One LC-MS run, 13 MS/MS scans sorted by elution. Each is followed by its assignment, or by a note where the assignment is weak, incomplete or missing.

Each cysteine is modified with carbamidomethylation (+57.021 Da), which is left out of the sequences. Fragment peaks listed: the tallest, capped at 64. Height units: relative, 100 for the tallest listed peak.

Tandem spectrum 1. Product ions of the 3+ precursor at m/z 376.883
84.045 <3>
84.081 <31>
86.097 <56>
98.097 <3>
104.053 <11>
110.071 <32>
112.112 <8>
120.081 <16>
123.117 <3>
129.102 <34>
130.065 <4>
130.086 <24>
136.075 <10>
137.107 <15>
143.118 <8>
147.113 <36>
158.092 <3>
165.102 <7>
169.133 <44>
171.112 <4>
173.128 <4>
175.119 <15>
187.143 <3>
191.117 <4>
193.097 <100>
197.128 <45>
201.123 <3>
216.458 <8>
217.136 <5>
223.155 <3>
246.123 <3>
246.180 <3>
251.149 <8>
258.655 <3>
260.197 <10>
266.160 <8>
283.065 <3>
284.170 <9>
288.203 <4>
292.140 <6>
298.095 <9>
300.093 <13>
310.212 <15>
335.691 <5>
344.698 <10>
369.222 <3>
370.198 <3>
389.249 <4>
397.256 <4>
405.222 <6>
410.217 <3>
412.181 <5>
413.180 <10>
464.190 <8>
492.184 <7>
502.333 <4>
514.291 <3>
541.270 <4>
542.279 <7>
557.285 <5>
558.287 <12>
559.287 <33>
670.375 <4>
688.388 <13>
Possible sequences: {"(+26.02)-IGIMPGHIHK": "85%"}
Mods: an acetaldehyde adduct on the N-terminus
Calculated mass: 1127.6274 Da
Protein match: Succinate--CoA ligase [ADP/GDP-forming] subunit alpha, mitochondrial (Suclg1, Q9WUM5)
Peak assignments: 84.081 [Imm-K-NH3] | 86.097 [Imm-L/I] | 104.053 [Imm-M] | 110.071 [Imm-H] | 112.112 [a1] | 129.102 [y1-H2O] | 130.086 [y1-NH3] | 147.113 [y1] | 169.133 [a2] | 197.128 [b2] | 266.160 [y2-H2O] | 284.170 [y2] | 292.140 [int PGH] | 310.212 [b3] | 344.698 [y6(2+)] | 397.256 [y3] | 405.222 [int PGHI] | 410.217 [y7(2+)] | 542.279 [int PGHIH] | 688.388 [y6]

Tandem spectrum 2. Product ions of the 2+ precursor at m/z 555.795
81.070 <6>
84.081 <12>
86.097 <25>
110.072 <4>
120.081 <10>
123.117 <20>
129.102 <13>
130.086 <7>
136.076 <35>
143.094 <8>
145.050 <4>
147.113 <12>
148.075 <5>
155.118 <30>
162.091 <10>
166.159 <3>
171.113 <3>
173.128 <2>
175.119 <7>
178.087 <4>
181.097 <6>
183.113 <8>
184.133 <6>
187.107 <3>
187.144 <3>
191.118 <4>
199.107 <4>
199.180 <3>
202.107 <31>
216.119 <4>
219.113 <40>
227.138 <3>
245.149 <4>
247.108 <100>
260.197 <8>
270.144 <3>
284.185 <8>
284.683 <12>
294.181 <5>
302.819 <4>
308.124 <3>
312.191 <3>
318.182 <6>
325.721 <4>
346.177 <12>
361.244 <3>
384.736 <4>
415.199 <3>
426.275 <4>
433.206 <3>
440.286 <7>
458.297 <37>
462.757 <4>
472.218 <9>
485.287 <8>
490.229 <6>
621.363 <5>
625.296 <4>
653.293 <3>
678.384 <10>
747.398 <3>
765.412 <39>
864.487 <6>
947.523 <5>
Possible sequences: {"(+26.02)-YGVSGYPTLK": "80%"}
Peak assignments: 84.081 [Imm-K-NH3] | 86.097 [Imm-L/I] | 129.102 [y1-H2O] | 130.086 [y1-NH3] | 136.076 [Imm-Y] | 147.113 [y1] | 162.091 [a1] | 171.113 [int PT-CO] | 181.097 [int PT-H2O] | 187.107 [int VS] | 199.107 [int PT] | 219.113 [a2] | 247.108 [b2] | 260.197 [y2] | 294.181 [int PTL-H2O] | 308.124 [int SGY] | 312.191 [int PTL] | 318.182 [a3] | 346.177 [b3] | 361.244 [y3] | 415.199 [b4-H2O] | 433.206 [b4] | 440.286 [y4-H2O] | 458.297 [y4] | 472.218 [b5-H2O] | 490.229 [b5] | 621.363 [y5] | 625.296 [a6] | 653.293 [b6] | 678.384 [y6] | 747.398 [y7-H2O] | 765.412 [y7] | 864.487 [y8]

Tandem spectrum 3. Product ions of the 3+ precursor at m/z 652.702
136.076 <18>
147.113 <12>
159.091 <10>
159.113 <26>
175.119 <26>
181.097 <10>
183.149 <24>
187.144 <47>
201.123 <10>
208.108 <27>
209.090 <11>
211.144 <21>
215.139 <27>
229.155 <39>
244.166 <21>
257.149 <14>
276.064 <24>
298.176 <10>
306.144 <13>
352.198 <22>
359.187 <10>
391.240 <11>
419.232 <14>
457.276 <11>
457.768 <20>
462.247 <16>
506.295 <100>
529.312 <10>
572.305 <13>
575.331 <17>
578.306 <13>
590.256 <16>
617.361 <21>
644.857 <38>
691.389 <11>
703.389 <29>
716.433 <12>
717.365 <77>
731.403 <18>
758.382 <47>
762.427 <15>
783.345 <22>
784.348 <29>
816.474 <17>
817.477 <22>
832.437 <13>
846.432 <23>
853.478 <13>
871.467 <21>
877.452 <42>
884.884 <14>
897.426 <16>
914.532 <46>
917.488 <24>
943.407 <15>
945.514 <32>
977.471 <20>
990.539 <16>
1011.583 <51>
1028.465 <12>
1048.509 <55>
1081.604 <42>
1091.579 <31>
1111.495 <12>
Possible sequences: {"PGVHALQLEPPTVVETLR": "99%"}
Mods: none
Elemental formula: C88H146N24O26
Calculated mass: 1955.0840 Da
Protein match: 1-phosphatidylinositol 4,5-bisphosphate phosphodiesterase beta-3 (Plcb3, P51432)
Peak assignments: 175.119 [y1] | 298.176 [int PTV] | 352.198 [b7(2+)] | 457.768 [y8(2+)] | 462.247 [b5] | 506.295 [y9(2+)] | 575.331 [b6] | 617.361 [y5] | 691.389 [y12(2+)] | 703.389 [b7] | 716.433 [y6] | 816.474 [b8] | 817.477 [y7] | 914.532 [y8] | 945.514 [b9] | 1011.583 [y9]

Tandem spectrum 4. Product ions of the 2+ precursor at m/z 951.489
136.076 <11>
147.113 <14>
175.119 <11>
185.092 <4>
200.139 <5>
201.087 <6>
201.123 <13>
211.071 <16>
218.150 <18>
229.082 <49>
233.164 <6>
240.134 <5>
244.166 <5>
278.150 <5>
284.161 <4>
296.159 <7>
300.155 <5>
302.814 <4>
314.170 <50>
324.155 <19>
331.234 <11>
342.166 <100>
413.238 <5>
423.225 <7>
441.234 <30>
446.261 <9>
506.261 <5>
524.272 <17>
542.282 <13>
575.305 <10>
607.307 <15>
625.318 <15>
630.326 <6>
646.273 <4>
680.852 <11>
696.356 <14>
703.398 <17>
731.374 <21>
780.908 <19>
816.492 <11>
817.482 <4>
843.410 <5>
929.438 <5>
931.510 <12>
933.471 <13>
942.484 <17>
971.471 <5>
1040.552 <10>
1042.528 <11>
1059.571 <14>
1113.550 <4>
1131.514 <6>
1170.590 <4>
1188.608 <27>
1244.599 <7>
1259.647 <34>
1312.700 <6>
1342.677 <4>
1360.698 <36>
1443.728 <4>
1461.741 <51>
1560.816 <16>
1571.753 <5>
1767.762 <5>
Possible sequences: {"(+42.01)-EGIVTTAEQDIKEDIAK": "85%"}
Mods: acetylation on the N-terminus
Elemental formula: C81H136N20O32
Calculated mass: 1900.9630 Da
Protein match: Heat shock protein 75 kDa, mitochondrial (Trap1, Q9CQN1)
Peak assignments: 147.113 [y1] | 200.139 [y2-H2O] | 201.087 [a2] | 201.123 [y2-NH3] | 211.071 [b2-H2O] | 218.150 [y2] | 229.082 [b2] | 300.155 [int DIA] | 314.170 [a3] | 324.155 [b3-H2O] | 331.234 [y3] | 342.166 [b3] | 413.238 [a4] | 423.225 [b4-H2O] | 441.234 [b4] | 446.261 [y4] | 524.272 [b5-H2O] | 542.282 [b5] | 575.305 [y5] | 625.318 [b6-H2O] | 630.326 [y11(2+)] | 680.852 [y12(2+)] | 696.356 [b7-H2O] | 703.398 [y6] | 731.374 [y13(2+)] | 780.908 [y14(2+)] | 843.410 [b8] | 931.510 [y8] | 942.484 [precursor-H2O(2+)] | 971.471 [b9] | 1059.571 [y9] | 1170.590 [y10-H2O] | 1188.608 [y10] | 1259.647 [y11] | 1342.677 [y12-H2O] | 1360.698 [y12] | 1443.728 [y13-H2O] | 1461.741 [y13] | 1560.816 [y14] | 1571.753 [b14]

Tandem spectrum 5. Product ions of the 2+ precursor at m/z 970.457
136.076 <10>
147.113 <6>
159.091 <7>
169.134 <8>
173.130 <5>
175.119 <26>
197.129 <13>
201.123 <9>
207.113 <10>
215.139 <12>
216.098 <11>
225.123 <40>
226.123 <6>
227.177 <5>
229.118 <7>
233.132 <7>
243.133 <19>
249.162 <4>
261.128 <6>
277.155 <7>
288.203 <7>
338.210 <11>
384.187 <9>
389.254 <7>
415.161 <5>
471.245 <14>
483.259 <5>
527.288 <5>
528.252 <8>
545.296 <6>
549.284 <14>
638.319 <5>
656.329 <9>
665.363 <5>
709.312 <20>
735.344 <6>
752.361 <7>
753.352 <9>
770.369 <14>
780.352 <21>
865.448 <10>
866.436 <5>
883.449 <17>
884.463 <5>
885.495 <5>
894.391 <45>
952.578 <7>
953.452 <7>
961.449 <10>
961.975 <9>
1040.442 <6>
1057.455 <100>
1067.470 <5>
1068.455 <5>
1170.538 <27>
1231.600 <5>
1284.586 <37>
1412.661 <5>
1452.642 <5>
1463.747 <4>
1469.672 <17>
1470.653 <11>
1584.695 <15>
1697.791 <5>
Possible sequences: {"(+42.01)-LSLDGQNIYNACCTLR": "70%"}
Peak assignments: 136.076 [Imm-Y] | 173.130 [int SL-CO] | 175.119 [y1] | 201.123 [int SL] | 215.139 [a2] | 225.123 [b2-H2O] | 229.118 [int LD] | 243.133 [b2] | 249.162 [int IY-CO] | 277.155 [int IY] | 288.203 [y2] | 338.210 [b3-H2O] | 389.254 [y3] | 415.161 [int DGQN] | 471.245 [b4] | 549.284 [y4] | 638.319 [b6-H2O] | 656.329 [b6] | 709.312 [y5] | 735.344 [y12(2+)] | 752.361 [b7-H2O] | 753.352 [b7-NH3] | 770.369 [b7] | 780.352 [y6] | 865.448 [b8-H2O] | 866.436 [b8-NH3] | 883.449 [b8] | 894.391 [y7] | 961.449 [precursor-H2O(2+)] | 1040.442 [y8-NH3] | 1057.455 [y8] | 1170.538 [y9] | 1231.600 [b11] | 1284.586 [y10] | 1412.661 [y11] | 1452.642 [y12-NH3] | 1469.672 [y12] | 1584.695 [y13] | 1697.791 [y14]

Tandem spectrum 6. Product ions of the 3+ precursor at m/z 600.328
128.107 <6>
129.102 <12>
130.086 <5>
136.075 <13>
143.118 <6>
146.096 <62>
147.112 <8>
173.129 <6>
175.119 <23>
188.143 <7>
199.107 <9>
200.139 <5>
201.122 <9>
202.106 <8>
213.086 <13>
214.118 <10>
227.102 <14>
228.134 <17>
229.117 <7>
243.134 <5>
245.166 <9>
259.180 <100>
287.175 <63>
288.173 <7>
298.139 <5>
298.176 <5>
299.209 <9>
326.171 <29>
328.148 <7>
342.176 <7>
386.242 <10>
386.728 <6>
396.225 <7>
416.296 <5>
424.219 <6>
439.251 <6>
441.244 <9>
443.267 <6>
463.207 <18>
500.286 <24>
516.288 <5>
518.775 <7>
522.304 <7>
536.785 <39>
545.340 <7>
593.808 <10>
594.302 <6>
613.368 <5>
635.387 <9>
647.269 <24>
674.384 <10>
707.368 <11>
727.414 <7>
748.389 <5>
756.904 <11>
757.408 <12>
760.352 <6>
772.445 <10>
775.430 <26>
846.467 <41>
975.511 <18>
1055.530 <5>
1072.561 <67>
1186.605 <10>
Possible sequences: {"(+26.02)-IFVGGLNPEATEEKIR": "85%"}
Mods: an acetaldehyde adduct on the N-terminus
Calculated mass: 1797.9625 Da
Protein match: Heterogeneous nuclear ribonucleoprotein A/B (Hnrnpab, Q99020)
Peak assignments: 175.119 [y1] | 199.107 [int PE-CO] | 200.139 [y3-NH3(2+)] | 214.118 [int VGG] | 227.102 [int PE] | 228.134 [int LN] | 259.180 [a2] | 287.175 [b2] | 298.139 [int PEA] | 342.176 [int GGLN] | 386.242 [b3] | 416.296 [y3] | 443.267 [b4] | 500.286 [b5] | 536.785 [y9(2+)] | 545.340 [y4] | 593.808 [y10(2+)] | 613.368 [b6] | 674.384 [y5] | 707.368 [y13(2+)] | 727.414 [b7] | 748.389 [y14-NH3(2+)] | 756.904 [y14(2+)] | 757.408 [y14(2+) 13C] | 775.430 [y6] | 846.467 [y7] | 975.511 [y8] | 1055.530 [y9-NH3] | 1072.561 [y9] | 1186.605 [y10]

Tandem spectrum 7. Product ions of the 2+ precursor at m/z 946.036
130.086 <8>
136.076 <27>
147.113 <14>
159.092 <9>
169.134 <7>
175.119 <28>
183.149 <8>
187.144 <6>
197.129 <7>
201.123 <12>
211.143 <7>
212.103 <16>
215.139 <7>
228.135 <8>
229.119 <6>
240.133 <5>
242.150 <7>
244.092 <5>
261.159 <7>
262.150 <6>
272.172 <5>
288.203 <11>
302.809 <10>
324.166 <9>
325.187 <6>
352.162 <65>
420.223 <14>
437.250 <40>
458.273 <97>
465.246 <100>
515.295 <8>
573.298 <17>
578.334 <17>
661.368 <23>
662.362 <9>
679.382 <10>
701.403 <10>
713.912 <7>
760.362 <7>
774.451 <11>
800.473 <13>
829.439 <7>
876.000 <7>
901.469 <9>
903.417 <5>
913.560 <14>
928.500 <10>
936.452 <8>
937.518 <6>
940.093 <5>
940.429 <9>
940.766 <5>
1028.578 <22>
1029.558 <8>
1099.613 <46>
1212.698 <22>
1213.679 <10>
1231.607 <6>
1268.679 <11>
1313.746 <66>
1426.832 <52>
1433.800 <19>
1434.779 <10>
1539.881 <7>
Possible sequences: {"(+26.02)-GGPNIITLADIVKDPVSR": "90%"}
Mods: an acetaldehyde adduct on the N-terminus
Calculated mass: 1890.0575 Da
Protein match: Casein kinase II subunit alpha (Csnk2a1, Q60737)
Peak assignments: 169.134 [int PV-CO] | 175.119 [y1] | 187.144 [int IT-CO] | 197.129 [int PV] | 201.123 [int DI-CO] | 212.103 [int PN] | 215.139 [int IT] | 228.135 [int NI] | 229.119 [int DI] | 262.150 [y2] | 324.166 [a4] | 325.187 [int PNI] | 352.162 [b4] | 437.250 [a5] | 458.273 [y4] | 465.246 [b5] | 573.298 [y5] | 578.334 [b6] | 661.368 [b7-H2O] | 662.362 [b7-NH3] | 679.382 [b7] | 701.403 [y6] | 713.912 [y13(2+)] | 774.451 [b8-H2O] | 800.473 [y7] | 876.000 [y16(2+)] | 913.560 [y8] | 937.518 [precursor-NH3(2+)] | 1028.578 [y9] | 1099.613 [y10] | 1212.698 [y11] | 1313.746 [y12] | 1426.832 [y13] | 1433.800 [b14]

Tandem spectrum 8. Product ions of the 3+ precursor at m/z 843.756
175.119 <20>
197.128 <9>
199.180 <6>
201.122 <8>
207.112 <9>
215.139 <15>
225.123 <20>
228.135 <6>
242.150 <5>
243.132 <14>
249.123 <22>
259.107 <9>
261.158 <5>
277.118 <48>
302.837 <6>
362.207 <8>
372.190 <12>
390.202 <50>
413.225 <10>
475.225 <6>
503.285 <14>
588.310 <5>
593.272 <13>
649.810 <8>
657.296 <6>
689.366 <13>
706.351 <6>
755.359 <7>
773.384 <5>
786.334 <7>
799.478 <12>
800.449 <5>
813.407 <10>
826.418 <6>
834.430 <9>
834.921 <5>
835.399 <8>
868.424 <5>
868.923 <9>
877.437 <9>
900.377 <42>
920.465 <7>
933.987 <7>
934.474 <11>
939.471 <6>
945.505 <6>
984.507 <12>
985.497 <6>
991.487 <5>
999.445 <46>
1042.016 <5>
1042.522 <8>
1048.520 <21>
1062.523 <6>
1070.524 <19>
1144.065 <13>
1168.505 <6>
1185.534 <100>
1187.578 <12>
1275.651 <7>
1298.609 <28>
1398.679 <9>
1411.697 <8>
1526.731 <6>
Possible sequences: {"(+42.01)-LSFGDTLQVQNVHGAFNALGGADR": "85%"}
Mods: acetylation on the N-terminus
Elemental formula: C110H169N33O36
Calculated mass: 2528.2408 Da
Protein match: Endoplasmic reticulum-Golgi intermediate compartment protein 1 (Ergic1, Q9DC16)
Peak assignments: 175.119 [y1] | 215.139 [a2] | 225.123 [b2-H2O] | 228.135 [int LGG] | 242.150 [int ALG] | 243.132 [b2] | 362.207 [a3] | 372.190 [b3-H2O] | 390.202 [b3] | 475.225 [y5] | 588.310 [y6] | 755.359 [y15-NH3(2+)] | 773.384 [y8] | 813.407 [y16(2+)] | 868.424 [y17-H2O(2+)] | 868.923 [y17-NH3(2+)] | 877.437 [y17(2+)] | 920.465 [y9] | 933.987 [y18(2+)] | 984.507 [y19(2+)] | 985.497 [b9-H2O] | 991.487 [y10] | 1042.016 [y20(2+)] | 1042.522 [y20(2+) 13C] | 1048.520 [y11] | 1070.524 [y21(2+)] | 1144.065 [y22(2+)] | 1187.578 [y23(2+)] | 1398.679 [y14] | 1526.731 [y15]

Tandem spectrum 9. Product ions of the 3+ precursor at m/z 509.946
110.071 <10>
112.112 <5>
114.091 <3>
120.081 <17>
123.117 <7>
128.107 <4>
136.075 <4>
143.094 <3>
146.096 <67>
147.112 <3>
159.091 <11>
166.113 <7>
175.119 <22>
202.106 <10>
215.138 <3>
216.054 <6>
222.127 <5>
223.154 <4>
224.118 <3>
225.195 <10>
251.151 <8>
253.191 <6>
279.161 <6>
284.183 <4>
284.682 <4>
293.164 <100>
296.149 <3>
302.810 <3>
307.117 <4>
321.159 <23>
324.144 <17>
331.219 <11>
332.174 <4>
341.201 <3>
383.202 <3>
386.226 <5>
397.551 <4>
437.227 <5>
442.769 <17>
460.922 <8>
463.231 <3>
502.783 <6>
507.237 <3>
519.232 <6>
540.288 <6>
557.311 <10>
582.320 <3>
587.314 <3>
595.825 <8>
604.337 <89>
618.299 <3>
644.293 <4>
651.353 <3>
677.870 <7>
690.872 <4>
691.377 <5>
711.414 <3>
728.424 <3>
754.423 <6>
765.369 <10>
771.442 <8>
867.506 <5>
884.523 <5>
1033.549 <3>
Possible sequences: {"(+26.02)-FFWHLTLPERR": "85%"}
Mods: an acetaldehyde adduct on the N-terminus
Calculated mass: 1526.8147 Da
Protein match: Caspase-6 (Casp6, O08738)
Peak assignments: 110.071 [Imm-H] | 120.081 [Imm-F] | 146.096 [a1] | 159.091 [Imm-W] | 166.113 [y2(2+)] | 175.119 [y1] | 215.138 [int LT] | 223.154 [int HL-CO] | 251.151 [int HL] | 279.161 [y4(2+)] | 293.164 [a2] | 296.149 [int WH-CO] | 321.159 [b2] | 324.144 [int WH] | 331.219 [y2] | 341.201 [y8(3+)] | 383.202 [int PER] | 386.226 [y6(2+)] | 437.227 [int WHL] | 442.769 [y7(2+)] | 502.783 [y8-NH3(2+)] | 507.237 [b3] | 540.288 [y4-NH3] | 557.311 [y4] | 595.825 [y9-NH3(2+)] | 604.337 [y9(2+)] | 644.293 [b4] | 677.870 [y10(2+)] | 754.423 [y6-NH3] | 771.442 [y6] | 867.506 [y7-NH3] | 884.523 [y7]

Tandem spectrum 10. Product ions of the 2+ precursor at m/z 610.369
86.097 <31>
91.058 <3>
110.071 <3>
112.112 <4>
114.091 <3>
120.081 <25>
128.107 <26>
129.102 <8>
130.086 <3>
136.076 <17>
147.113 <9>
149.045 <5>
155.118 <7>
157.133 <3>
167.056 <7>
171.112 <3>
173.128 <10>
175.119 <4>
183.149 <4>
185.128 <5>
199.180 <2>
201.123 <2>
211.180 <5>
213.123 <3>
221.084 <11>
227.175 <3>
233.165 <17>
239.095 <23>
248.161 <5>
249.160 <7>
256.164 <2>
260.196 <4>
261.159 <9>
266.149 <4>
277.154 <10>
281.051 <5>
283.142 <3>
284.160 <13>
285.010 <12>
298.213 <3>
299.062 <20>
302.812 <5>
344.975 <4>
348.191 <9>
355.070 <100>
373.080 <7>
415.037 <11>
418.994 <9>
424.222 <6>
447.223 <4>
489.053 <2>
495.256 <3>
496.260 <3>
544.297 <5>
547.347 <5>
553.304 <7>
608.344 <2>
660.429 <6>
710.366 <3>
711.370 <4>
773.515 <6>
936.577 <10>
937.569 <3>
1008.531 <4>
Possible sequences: {"(+42.01)-LQYIITSVLK": "70%"}
Peak assignments: 86.097 [Imm-L/I] | 128.107 [a1] | 129.102 [y1-H2O] | 130.086 [y1-NH3] | 136.076 [Imm-Y] | 147.113 [y1] | 256.164 [a2] | 260.196 [y2] | 266.149 [b2-H2O] | 284.160 [b2] | 447.223 [b3] | 547.347 [y5] | 660.429 [y6] | 773.515 [y7] | 936.577 [y8]

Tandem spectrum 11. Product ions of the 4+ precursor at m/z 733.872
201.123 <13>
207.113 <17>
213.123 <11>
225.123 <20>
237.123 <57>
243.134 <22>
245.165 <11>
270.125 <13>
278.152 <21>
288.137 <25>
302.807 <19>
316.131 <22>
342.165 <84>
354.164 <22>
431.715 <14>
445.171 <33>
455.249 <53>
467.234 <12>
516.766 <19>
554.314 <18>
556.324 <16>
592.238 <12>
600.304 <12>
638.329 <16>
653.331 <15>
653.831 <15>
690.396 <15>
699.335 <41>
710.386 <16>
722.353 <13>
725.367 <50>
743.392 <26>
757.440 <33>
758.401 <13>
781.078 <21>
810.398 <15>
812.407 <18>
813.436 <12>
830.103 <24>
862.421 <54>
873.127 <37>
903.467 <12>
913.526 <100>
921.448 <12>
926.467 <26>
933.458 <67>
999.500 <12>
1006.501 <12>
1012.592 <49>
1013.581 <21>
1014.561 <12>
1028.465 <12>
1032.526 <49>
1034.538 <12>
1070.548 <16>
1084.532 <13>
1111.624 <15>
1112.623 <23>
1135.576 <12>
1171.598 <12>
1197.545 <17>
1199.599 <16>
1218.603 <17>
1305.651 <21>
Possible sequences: {"(+42.01)-ICEFLGRPLGEEALSSVVAHSAFAAMK": "85%"}
Mods: acetylation on the N-terminus
Elemental formula: C130H206N34O39S2
Calculated mass: 2931.4623 Da
Protein match: Sulfotransferase 2B1 (Sult2b1, O35400)
Peak assignments: 278.152 [y2] | 288.137 [a2] | 316.131 [b2] | 431.715 [y8(2+)] | 445.171 [b3] | 467.234 [y9(2+)] | 516.766 [y10(2+)] | 592.238 [b4] | 638.329 [y6] | 653.331 [y13(2+)] | 653.831 [y13(2+) 13C] | 722.353 [b12(2+)] | 725.367 [y7] | 743.392 [y22(3+)] | 781.078 [y23(3+)] | 830.103 [y24(3+)] | 862.421 [y8] | 873.127 [y25(3+)] | 926.467 [y26(3+)] | 933.458 [y9] | 999.500 [y20-NH3(2+)] | 1032.526 [y10] | 1305.651 [y13]

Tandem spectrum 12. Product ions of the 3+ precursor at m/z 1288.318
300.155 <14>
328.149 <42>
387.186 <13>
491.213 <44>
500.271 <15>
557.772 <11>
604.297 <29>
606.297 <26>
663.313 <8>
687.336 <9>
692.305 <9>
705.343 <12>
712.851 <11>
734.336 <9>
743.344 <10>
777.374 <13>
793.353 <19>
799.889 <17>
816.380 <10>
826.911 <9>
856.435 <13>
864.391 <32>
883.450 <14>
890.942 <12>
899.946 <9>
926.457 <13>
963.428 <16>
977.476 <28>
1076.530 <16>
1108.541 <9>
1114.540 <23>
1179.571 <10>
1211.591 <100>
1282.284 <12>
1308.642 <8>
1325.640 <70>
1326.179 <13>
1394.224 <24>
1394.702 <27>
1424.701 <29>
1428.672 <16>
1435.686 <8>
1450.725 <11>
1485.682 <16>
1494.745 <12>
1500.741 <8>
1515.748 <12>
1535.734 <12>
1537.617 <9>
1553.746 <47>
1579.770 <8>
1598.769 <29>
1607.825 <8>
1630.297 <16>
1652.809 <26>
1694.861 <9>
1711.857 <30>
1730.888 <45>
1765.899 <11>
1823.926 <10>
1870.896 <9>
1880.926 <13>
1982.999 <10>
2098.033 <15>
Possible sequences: {"(+42.01)-EGVYITEEIHNTGLLSALDLVEVNPHLATSEEEAK": "90%"}
Mods: acetylation on the N-terminus
Elemental formula: C169H268N42O61
Calculated mass: 3861.9160 Da
Protein match: Arginase-2, mitochondrial (Arg2, O08691)
Peak assignments: 300.155 [a3] | 328.149 [b3] | 387.186 [int SALD] | 491.213 [b4] | 557.772 [y10(2+)] | 604.297 [b5] | 606.297 [y11(2+)] | 663.313 [y12(2+)] | 687.336 [b6-H2O] | 692.305 [y6] | 705.343 [b6] | 712.851 [y13(2+)] | 734.336 [b13-H2O(2+)] | 743.344 [b13(2+)] | 777.374 [y14(2+)] | 793.353 [y7] | 799.889 [b14(2+)] | 816.380 [b7-H2O] | 826.911 [y15(2+)] | 856.435 [b15(2+)] | 864.391 [y8] | 883.450 [y16(2+)] | 890.942 [b16-H2O(2+)] | 899.946 [b16(2+)] | 926.457 [b17-H2O(2+)] | 963.428 [b8] | 977.476 [y9] | 1114.540 [y10] | 1211.591 [y11] | 1325.640 [y12] | 1394.224 [y26(2+)] | 1424.701 [y13] | 1428.672 [b12] | 1485.682 [b13] | 1535.734 [y14-H2O] | 1553.746 [y14] | 1598.769 [b14] | 1630.297 [y30(2+)] | 1652.809 [y15] | 1711.857 [b15] | 1765.899 [y16] | 1880.926 [y17] | 1982.999 [b18] | 2098.033 [b19]

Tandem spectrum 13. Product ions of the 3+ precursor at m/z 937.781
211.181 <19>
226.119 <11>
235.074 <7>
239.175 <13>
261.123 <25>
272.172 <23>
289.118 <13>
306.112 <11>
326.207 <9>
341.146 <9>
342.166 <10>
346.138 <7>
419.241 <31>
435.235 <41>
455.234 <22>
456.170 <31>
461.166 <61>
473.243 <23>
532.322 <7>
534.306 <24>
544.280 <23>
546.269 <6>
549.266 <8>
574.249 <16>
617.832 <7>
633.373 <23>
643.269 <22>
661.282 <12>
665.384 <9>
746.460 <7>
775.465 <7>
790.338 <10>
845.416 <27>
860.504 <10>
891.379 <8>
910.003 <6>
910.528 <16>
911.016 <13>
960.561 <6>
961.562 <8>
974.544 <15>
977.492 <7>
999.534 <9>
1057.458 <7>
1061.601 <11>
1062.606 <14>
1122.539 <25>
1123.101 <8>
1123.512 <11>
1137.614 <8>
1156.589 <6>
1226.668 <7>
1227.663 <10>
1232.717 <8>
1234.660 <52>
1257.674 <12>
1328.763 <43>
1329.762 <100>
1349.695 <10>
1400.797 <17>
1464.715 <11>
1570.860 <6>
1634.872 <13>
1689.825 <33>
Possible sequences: {"(+26.02)-DFGDLSFTNVPQDDPYNNLVVYPR": "90%"}
Mods: an acetaldehyde adduct on the N-terminus
Calculated mass: 2810.3188 Da
Protein match: Arginase-2, mitochondrial (Arg2, O08691)
Peak assignments: 226.119 [int PQ] | 261.123 [a2] | 272.172 [y2] | 289.118 [b2] | 341.146 [int PQD] | 346.138 [b3] | 435.235 [y3] | 456.170 [int PQDD] | 461.166 [b4] | 534.306 [y4] | 574.249 [b5] | 617.832 [y10(2+)] | 633.373 [y5] | 643.269 [b6-H2O] | 661.282 [b6] | 746.460 [y6] | 790.338 [b7-H2O] | 845.416 [y14(2+)] | 860.504 [y7] | 974.544 [y8] | 1137.614 [y9] | 1234.660 [y10] | 1349.695 [y11] | 1464.715 [y12] | 1689.825 [y14]

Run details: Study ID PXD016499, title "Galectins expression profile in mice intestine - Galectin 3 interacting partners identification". Biological source: Mus musculus. The study asks whether glycolipid- and galectin-driven (GL-Lect) endocytosis operates in mouse intestinal enterocytes. Galectins in jejunum enterocyte lysates were enriched with lactose beads and identified by MS. His-tagged galectin-3 bound to jejunum (versus PBS alone) was pulled down with Ni-NTA to identify its binding partners. The sample: strain: C57BL/6; material: jejunum enterocytes. Proteins were proteolysed with trypsin. The peptide ions were fragmented by HCD.